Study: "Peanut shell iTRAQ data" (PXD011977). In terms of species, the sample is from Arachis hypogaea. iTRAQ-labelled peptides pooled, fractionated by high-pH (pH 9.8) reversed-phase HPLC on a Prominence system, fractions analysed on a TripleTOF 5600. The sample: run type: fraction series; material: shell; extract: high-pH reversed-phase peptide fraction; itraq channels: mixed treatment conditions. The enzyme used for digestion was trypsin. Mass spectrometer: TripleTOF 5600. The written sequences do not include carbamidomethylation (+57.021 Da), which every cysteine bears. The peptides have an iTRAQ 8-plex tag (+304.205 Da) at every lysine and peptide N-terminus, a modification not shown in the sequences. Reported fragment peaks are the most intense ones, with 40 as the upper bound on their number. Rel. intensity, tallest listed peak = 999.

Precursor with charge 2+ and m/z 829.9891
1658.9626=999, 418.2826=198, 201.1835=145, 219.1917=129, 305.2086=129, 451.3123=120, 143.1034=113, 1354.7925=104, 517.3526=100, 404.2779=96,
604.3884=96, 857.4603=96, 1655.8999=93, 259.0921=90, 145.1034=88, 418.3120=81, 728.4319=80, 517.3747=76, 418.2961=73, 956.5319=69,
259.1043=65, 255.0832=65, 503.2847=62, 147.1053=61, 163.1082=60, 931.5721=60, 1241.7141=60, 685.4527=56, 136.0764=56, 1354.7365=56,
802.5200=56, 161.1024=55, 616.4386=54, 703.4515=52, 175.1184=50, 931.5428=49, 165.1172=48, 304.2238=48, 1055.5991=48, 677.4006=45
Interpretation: IVSVVEGYGK [99%]
PTMs: only the fixed ones | Precursor error: -13.7 ppm | Intensity explained: 26% | Backbone bonds with an ion: 7 of 9 | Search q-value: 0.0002 | Source protein: allantoinase (Ahy_B10g101038, A0A444WYF6) | Taxon: Arachis hypogaea
Peak annotations:
immonium Y	136.0764
tag ion	305.2086
b1	418.2961
y1	451.3123
b2	517.3747
b3	604.3884
b4-H2O	685.4527
y4	728.4319
b5	802.5200
y5	857.4603
b6	931.5721
y6	956.5319
y7	1055.5991
y9	1241.7141